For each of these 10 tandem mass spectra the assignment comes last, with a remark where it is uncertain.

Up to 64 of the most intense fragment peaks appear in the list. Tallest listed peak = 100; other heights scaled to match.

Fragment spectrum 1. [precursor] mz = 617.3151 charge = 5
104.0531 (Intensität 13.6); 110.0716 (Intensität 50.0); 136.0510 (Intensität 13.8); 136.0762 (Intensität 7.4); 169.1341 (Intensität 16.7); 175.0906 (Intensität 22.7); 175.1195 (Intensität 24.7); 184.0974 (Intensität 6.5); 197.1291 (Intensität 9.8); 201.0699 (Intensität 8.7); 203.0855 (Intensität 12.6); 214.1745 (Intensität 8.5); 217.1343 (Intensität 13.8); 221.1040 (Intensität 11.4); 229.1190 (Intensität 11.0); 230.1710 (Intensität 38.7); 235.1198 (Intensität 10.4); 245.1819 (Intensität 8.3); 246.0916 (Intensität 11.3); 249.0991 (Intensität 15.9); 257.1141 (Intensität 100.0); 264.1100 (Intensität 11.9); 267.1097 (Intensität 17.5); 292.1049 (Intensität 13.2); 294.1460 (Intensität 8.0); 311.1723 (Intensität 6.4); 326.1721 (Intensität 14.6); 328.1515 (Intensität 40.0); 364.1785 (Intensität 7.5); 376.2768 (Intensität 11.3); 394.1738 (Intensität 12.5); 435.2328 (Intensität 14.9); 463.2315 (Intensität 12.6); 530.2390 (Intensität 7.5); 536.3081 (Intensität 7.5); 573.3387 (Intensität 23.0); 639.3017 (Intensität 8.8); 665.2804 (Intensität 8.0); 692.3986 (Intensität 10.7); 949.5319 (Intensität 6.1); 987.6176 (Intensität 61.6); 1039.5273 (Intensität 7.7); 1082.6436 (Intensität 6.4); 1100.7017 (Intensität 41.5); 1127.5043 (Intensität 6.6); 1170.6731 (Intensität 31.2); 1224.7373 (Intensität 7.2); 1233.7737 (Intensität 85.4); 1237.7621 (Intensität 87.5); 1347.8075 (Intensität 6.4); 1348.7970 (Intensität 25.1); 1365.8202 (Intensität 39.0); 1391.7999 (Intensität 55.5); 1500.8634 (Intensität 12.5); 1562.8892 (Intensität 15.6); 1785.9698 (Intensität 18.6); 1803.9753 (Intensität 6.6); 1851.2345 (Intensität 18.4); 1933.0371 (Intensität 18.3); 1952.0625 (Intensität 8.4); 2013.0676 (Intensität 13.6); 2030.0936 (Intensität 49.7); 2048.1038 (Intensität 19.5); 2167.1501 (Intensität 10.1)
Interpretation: unknown

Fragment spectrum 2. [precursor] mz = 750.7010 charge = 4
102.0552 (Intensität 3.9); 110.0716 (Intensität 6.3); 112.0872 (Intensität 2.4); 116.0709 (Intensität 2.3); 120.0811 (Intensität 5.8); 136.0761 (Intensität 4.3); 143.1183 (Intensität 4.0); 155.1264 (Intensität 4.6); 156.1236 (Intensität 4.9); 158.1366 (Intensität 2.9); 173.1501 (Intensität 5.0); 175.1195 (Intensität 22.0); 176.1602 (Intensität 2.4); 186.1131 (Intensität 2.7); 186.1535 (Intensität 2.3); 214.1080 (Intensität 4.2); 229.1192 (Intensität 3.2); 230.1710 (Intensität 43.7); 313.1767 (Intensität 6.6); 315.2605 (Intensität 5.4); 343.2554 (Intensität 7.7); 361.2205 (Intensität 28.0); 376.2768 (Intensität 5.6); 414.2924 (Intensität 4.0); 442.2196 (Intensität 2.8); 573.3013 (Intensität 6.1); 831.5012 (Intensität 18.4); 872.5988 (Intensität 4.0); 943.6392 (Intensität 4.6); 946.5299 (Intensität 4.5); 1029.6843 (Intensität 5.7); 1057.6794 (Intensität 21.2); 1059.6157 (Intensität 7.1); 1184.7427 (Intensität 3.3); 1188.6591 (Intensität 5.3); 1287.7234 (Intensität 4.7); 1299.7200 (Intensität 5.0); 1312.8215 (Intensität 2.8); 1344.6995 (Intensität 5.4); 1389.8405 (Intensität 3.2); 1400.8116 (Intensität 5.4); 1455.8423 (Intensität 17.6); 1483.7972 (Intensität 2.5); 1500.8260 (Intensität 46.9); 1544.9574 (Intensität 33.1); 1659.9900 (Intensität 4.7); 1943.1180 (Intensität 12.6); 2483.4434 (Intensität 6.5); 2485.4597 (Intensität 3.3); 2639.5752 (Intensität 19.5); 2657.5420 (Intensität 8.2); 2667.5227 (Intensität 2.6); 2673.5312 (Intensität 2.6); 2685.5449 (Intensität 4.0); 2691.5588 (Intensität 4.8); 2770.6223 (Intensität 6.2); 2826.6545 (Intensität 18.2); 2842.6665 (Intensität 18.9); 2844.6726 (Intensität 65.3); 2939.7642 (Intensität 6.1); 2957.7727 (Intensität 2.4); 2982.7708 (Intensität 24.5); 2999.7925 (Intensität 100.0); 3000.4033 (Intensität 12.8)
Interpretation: (tmt)-IATK(tmt)ANPWDGK(tmt)SLK(tmt)PDSVR
Confidence: 0.99
Formula: C124[13C]16H231N31[15N]4O36; Theoretical neutral mass: 2998.7739 Da
Labelled peaks: 112.0872 [imm(R-NH3)], 175.1195 [y1], 230.1710 [tag ion], 315.2605 [a1], 343.2554 [b1], 361.2205 [y3], 414.2924 [b2], 573.3013 [y5], 872.5988 [b4], 943.6392 [b5], 1029.6843 [a6], 1057.6794 [b6], 1455.8423 [b9], 1544.9574 [y10], 1659.9900 [y11], 1943.1180 [y13], 2485.4597 [y16], 2639.5752 [b16], 2657.5420 [y18], 2999.7925 [p]

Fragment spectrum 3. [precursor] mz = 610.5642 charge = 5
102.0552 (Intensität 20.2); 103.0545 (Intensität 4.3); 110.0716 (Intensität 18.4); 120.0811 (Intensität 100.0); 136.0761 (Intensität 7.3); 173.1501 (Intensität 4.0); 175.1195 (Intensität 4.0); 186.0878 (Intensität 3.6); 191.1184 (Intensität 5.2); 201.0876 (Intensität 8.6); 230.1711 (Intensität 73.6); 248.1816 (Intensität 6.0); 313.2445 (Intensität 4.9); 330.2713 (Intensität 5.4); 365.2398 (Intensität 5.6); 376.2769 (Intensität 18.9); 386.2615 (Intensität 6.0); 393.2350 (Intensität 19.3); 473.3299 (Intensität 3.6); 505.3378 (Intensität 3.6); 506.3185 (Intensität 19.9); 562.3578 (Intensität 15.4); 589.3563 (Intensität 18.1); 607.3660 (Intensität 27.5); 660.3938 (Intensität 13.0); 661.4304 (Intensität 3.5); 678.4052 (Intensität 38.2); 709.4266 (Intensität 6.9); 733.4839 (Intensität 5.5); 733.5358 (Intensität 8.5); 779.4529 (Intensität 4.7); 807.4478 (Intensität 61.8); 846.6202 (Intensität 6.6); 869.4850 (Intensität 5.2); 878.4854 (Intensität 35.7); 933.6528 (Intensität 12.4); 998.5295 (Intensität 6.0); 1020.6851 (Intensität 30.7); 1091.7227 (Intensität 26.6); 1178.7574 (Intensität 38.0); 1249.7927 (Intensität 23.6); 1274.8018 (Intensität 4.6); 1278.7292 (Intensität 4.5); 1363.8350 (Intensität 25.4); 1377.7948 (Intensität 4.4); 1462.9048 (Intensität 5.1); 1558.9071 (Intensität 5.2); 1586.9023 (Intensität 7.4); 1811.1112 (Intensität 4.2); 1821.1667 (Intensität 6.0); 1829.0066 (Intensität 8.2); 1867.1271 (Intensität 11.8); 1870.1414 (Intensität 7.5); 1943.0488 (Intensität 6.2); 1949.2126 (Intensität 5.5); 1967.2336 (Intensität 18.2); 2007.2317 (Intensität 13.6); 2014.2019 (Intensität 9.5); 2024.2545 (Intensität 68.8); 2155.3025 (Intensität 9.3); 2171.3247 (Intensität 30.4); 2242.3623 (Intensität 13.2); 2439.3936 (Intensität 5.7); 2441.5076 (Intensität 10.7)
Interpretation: (tmt)-YLTAEAFGFK(tmt)VNASASSLK(tmt)K(tmt)
Confidence: 0.99
Formula: C130[13C]16H234N28[15N]4O37; Theoretical neutral mass: 3047.7831 Da
Labelled peaks: 102.0552 [imm(E)], 120.0811 [imm(F)], 136.0761 [imm(Y)], 186.0878 [int(NA)], 201.0876 [int(AE)], 230.1711 [tag ion], 365.2398 [a1], 376.2769 [y1], 393.2350 [b1], 505.3378 [int(FK(tmt))], 506.3185 [b2], 562.3578 [int(GFK(tmt))], 589.3563 [b3-H2O], 607.3660 [b3], 660.3938 [b4-H2O], 661.4304 [int(GFK(tmt)V)], 678.4052 [b4], 709.4266 [int(FGFK(tmt))], 733.5358 [y2], 779.4529 [a5], 807.4478 [b5], 846.6202 [y3], 878.4854 [b6], 933.6528 [y4], 1020.6851 [y5], 1091.7227 [y6], 1178.7574 [y7], 1249.7927 [y8], 1363.8350 [y9], 1462.9048 [y10], 1558.9071 [a10], 1586.9023 [b10], 1949.2126 [y12-H2O], 1967.2336 [y12], 2007.2317 [y13-NH3], 2024.2545 [y13], 2171.3247 [y14], 2242.3623 [y15]

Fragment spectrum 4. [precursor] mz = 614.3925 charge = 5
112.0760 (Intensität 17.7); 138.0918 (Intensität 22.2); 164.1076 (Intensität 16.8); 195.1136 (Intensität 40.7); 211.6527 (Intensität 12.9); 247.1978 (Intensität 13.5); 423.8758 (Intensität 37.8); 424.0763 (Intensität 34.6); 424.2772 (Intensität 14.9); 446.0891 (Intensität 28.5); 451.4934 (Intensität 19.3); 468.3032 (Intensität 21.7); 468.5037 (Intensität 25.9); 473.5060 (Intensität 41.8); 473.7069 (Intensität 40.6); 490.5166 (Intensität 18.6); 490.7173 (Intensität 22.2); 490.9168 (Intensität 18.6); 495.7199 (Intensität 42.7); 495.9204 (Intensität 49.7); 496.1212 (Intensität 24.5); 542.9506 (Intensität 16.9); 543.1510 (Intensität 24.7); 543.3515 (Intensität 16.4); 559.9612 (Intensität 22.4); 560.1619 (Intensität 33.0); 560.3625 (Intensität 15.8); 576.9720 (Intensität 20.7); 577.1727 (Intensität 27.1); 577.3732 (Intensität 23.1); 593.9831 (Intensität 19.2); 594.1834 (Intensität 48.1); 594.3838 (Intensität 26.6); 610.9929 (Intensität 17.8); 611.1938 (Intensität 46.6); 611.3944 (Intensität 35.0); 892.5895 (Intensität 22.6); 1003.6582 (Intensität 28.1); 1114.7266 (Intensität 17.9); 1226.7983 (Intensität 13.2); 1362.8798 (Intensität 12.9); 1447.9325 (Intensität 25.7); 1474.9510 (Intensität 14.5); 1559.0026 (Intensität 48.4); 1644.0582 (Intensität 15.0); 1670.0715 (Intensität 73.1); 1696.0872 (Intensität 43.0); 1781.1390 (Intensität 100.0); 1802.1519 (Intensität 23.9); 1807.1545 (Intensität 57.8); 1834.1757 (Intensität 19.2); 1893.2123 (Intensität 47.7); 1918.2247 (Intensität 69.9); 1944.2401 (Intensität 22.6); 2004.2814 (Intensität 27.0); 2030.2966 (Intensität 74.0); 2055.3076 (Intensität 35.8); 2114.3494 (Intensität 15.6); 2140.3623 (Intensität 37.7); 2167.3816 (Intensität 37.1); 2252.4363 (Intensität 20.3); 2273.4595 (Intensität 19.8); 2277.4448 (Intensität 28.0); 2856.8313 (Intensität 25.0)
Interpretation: unidentified

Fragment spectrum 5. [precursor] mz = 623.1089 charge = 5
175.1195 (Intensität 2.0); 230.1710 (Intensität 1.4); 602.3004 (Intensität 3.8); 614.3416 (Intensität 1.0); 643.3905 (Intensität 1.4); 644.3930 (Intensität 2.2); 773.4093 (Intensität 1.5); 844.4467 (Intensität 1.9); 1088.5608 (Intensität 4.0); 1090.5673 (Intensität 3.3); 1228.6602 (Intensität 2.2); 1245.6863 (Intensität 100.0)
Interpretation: (tmt)-C(cam)K(tmt)HFADQHSAAPGFTC(cam)NTC(cam)SK(tmt)
Confidence: 0.60
Labelled peaks: 230.1710 [tag ion]

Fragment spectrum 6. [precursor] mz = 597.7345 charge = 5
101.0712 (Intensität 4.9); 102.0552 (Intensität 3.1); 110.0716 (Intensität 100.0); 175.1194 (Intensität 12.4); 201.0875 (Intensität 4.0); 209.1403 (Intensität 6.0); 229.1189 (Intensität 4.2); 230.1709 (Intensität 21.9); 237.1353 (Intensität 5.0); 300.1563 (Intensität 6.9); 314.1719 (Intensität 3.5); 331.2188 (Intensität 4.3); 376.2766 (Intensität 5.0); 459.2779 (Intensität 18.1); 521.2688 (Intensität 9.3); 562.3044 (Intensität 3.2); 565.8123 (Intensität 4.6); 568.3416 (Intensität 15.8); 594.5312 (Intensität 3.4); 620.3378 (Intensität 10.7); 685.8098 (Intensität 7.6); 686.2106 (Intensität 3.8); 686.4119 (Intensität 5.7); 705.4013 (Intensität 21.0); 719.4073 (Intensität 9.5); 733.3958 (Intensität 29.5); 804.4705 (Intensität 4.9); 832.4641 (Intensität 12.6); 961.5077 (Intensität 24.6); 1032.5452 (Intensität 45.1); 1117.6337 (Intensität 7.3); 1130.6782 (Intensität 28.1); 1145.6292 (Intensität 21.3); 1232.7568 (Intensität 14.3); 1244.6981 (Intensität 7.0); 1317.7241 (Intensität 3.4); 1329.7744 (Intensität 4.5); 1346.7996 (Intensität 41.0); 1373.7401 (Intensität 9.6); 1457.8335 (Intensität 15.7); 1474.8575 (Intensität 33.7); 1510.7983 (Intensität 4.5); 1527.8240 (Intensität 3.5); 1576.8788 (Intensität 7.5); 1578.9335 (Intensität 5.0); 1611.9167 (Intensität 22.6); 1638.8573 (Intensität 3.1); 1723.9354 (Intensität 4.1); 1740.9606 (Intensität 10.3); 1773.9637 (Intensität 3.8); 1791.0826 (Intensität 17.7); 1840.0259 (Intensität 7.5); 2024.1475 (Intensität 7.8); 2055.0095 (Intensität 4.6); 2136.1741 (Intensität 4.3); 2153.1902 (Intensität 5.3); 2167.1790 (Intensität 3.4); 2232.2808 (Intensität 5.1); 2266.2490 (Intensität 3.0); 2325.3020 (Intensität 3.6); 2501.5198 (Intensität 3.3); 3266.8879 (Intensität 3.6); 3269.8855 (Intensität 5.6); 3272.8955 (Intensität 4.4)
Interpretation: (tmt)-TQHHVEALVEHQNGK(tmt)VVVSASTR
Confidence: 0.99
Formula: C123[13C]8H216N38[15N]2O39; Theoretical neutral mass: 2983.6357 Da
Labelled peaks: 101.0712 [imm(Q)], 102.0552 [imm(E)], 110.0716 [imm(H)], 175.1194 [y1], 201.0875 [int(EA)], 209.1403 [int(HV-CO)], 229.1189 [int(VE)], 230.1709 [tag ion], 237.1353 [int(HV)], 300.1563 [int(VEA)], 314.1719 [int(EAL)], 331.2188 [b1], 459.2779 [b2], 521.2688 [y5], 568.3416 [a3], 620.3378 [y6], 705.4013 [a4], 719.4073 [y7], 733.3958 [b4], 804.4705 [a5], 832.4641 [b5], 961.5077 [b6], 1032.5452 [b7], 1117.6337 [y19-H2O++], 1145.6292 [b8], 1232.7568 [y10], 1244.6981 [b9], 1329.7744 [y11-NH3], 1346.7996 [y11], 1373.7401 [b10], 1457.8335 [y12-NH3], 1474.8575 [y12], 1510.7983 [b11], 1611.9167 [y13], 1638.8573 [b12], 1723.9354 [y14-NH3], 1740.9606 [y14], 1840.0259 [y15], 2024.1475 [y17], 2136.1741 [y18-NH3], 2153.1902 [y18], 2167.1790 [b15], 2266.2490 [b16]

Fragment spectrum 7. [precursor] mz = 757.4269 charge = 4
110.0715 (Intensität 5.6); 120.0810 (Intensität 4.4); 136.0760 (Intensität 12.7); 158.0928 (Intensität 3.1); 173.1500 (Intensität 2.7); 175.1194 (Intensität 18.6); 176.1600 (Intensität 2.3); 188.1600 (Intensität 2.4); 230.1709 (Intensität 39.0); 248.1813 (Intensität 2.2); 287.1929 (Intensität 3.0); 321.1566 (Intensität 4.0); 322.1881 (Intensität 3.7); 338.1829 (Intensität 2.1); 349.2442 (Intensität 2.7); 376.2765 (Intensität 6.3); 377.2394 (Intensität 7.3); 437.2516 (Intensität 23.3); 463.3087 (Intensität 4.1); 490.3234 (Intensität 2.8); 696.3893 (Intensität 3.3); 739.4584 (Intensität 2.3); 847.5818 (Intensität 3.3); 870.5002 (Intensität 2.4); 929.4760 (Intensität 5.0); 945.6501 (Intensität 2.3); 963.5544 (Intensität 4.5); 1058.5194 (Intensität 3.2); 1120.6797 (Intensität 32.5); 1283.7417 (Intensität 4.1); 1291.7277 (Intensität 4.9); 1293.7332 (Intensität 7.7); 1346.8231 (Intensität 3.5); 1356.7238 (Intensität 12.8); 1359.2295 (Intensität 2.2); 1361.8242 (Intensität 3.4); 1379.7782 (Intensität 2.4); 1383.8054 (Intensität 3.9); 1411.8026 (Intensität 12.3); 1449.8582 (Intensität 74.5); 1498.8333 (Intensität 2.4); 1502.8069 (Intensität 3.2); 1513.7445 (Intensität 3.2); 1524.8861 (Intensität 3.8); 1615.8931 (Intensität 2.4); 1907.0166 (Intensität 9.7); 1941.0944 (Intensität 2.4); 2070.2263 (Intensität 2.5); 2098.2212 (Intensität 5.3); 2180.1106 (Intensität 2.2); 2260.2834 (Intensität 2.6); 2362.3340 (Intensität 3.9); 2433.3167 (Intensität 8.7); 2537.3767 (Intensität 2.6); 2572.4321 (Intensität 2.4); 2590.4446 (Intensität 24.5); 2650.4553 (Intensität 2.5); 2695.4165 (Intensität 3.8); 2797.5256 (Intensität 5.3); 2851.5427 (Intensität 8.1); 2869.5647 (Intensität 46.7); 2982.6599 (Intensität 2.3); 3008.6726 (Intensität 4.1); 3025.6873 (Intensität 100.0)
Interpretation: (tmt)-FIK(tmt)GTDYQLSK(tmt)EYTLDVYR
Confidence: 0.99
Formula: C132[13C]12H223N28[15N]3O39; Theoretical neutral mass: 3025.6733 Da
Labelled peaks: 120.0810 [imm(F)], 136.0760 [imm(Y)], 158.0928 [y1-NH3], 175.1194 [y1], 230.1709 [tag ion], 321.1566 [y2-NH3], 338.1829 [y2], 349.2442 [a1], 377.2394 [b1], 437.2516 [y3], 490.3234 [b2], 847.5818 [b3], 929.4760 [y7], 1058.5194 [y8], 1120.6797 [b6], 1283.7417 [b7], 1383.8054 [a8], 1411.8026 [b8], 1502.8069 [y10], 1524.8861 [b9], 1615.8931 [y11], 1907.0166 [y13], 2070.2263 [a12], 2098.2212 [b12], 2180.1106 [y16], 2362.3340 [b14], 2537.3767 [y17], 2572.4321 [b16-H2O], 2590.4446 [b16], 2650.4553 [y18]

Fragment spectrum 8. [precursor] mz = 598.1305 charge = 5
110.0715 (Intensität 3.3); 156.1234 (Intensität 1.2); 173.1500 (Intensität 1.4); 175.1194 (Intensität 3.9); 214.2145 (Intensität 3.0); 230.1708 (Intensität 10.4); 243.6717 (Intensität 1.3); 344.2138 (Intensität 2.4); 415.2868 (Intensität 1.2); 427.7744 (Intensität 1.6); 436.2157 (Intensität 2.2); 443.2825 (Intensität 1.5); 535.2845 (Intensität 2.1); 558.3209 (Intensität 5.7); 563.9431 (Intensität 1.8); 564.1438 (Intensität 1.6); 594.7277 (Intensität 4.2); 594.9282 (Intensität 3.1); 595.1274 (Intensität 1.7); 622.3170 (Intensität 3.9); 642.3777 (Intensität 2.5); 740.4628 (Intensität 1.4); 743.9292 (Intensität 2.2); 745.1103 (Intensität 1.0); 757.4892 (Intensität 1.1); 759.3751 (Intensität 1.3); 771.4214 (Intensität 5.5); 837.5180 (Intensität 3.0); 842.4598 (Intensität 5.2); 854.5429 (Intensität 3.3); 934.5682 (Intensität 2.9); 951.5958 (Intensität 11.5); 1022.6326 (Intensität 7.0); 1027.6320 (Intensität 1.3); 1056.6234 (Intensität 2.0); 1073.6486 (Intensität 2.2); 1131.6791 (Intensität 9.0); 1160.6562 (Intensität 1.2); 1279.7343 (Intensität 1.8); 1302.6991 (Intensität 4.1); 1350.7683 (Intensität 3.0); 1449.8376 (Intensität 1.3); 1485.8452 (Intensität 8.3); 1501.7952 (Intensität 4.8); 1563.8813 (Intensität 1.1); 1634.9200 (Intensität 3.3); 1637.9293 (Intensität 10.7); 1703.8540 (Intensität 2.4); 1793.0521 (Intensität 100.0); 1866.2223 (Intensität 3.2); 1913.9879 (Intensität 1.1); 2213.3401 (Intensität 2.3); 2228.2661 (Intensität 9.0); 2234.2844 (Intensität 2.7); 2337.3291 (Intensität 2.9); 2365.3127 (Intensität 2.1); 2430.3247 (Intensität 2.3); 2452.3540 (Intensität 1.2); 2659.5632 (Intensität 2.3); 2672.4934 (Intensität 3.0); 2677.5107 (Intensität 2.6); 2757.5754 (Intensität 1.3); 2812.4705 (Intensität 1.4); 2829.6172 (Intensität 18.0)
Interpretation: (tmt)-RGDASK(tmt)PLSDAQGK(tmt)EHSVSSSR
Confidence: 0.90
Formula: C116[13C]12H215N36[15N]3O42; Theoretical neutral mass: 2985.6200 Da
Labelled peaks: 110.0715 [imm(H)], 175.1194 [y1], 230.1708 [tag ion], 436.2157 [y4], 535.2845 [y5], 558.3209 [b3], 594.7277 [p-NH3^5], 594.9282 [p-NH3^5 iso1], 595.1274 [p-NH3^5 iso2], 622.3170 [y6], 759.3751 [y7], 1056.6234 [b6-NH3], 1073.6486 [b6], 1302.6991 [y10], 1485.8452 [b10], 1501.7952 [y12], 1703.8540 [y14], 1913.9879 [y16], 2228.2661 [b15], 2337.3291 [a16], 2365.3127 [b16], 2452.3540 [b17]

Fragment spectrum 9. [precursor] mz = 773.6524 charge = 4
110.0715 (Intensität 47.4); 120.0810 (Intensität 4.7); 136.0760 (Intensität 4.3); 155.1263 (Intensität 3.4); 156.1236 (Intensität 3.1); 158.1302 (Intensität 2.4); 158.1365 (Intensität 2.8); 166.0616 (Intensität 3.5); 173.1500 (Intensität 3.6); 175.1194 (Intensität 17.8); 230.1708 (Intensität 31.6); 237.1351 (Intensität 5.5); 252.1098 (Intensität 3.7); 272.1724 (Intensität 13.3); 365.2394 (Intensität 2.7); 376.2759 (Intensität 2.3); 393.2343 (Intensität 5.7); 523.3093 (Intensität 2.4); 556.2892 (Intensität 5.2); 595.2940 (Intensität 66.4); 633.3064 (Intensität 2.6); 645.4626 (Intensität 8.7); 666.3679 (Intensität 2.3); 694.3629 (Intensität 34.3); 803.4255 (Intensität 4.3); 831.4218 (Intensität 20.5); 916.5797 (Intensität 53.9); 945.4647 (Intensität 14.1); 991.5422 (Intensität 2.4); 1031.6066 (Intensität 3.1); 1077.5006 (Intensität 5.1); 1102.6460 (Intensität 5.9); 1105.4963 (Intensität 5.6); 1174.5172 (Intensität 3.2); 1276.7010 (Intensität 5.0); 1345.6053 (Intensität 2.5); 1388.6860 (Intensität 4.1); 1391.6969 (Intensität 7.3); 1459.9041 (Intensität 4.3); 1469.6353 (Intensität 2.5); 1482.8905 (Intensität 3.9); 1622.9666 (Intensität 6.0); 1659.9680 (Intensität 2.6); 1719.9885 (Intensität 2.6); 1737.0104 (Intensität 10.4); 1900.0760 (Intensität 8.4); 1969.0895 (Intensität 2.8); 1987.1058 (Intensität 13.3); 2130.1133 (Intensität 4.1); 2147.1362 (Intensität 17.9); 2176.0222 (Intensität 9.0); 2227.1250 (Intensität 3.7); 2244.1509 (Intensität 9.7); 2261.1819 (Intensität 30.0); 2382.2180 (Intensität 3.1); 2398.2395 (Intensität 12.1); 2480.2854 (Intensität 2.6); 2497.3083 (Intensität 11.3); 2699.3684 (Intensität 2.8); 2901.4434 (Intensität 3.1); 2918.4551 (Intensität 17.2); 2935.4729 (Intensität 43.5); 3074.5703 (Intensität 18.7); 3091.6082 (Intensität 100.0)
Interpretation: (tmt)-YSDVHNC(cam)SYNYK(tmt)ADAAEK(tmt)IR
Confidence: 0.99
Formula: C127[13C]12H214N33[15N]3O41S; Theoretical neutral mass: 3090.5802 Da
Labelled peaks: 110.0715 [imm(H)], 136.0760 [imm(Y)], 175.1194 [y1], 230.1708 [tag ion], 237.1351 [int(VH)], 252.1098 [int(HN)], 365.2394 [a1], 393.2343 [b1], 595.2940 [b3], 645.4626 [y3], 666.3679 [a4], 694.3629 [b4], 803.4255 [a5], 831.4218 [b5], 916.5797 [y6], 945.4647 [b6], 1031.6066 [y7], 1077.5006 [a7], 1102.6460 [y8], 1105.4963 [b7], 1174.5172 [b8-H2O], 1459.9041 [y9], 1469.6353 [b10], 1622.9666 [y10], 1719.9885 [y11-NH3], 1737.0104 [y11], 1900.0760 [y12], 1969.0895 [y13-H2O], 1987.1058 [y13], 2130.1133 [y14-NH3], 2147.1362 [y14], 2176.0222 [b14], 2244.1509 [y15-NH3], 2261.1819 [y15], 2398.2395 [y16], 2480.2854 [y17-NH3], 2497.3083 [y17], 2699.3684 [y19], 3091.6082 [p]

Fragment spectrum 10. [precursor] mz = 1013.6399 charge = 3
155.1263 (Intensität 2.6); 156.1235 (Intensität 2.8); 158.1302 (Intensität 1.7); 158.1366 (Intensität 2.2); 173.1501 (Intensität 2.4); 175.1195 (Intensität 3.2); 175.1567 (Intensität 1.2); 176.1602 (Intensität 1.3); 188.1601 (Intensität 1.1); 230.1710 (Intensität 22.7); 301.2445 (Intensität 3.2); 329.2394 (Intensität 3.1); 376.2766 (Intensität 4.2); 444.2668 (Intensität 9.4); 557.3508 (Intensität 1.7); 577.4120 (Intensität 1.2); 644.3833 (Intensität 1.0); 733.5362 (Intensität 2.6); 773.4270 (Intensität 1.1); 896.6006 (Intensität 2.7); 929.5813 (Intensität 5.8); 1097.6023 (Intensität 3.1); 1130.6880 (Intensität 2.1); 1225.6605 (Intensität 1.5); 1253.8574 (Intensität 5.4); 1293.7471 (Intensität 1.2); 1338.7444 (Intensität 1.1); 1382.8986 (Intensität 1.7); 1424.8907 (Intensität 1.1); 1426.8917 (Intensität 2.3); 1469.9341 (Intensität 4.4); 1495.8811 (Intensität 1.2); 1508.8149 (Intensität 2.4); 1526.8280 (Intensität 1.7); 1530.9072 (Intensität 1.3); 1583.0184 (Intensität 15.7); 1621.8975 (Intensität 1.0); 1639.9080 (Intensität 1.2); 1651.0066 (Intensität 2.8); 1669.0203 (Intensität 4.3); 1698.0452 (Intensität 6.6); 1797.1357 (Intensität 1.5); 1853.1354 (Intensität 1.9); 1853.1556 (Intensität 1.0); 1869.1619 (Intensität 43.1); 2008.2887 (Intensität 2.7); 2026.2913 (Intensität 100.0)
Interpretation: none found

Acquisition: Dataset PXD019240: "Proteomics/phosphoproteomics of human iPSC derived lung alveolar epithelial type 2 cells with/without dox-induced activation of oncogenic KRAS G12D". Sample organism: Homo sapiens. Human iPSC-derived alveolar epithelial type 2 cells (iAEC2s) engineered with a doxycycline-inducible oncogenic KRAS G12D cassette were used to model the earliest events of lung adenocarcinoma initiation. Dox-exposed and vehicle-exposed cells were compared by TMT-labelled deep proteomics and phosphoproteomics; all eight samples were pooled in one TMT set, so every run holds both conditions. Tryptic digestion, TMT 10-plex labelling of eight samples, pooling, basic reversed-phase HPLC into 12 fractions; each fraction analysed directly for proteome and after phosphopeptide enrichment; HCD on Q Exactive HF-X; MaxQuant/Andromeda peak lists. Protease: trypsin. Instrument for these spectra: Q Exactive HF-X. The peak lists were processed by MaxQuant, which moves fragments of known charge to their 1+ m/z.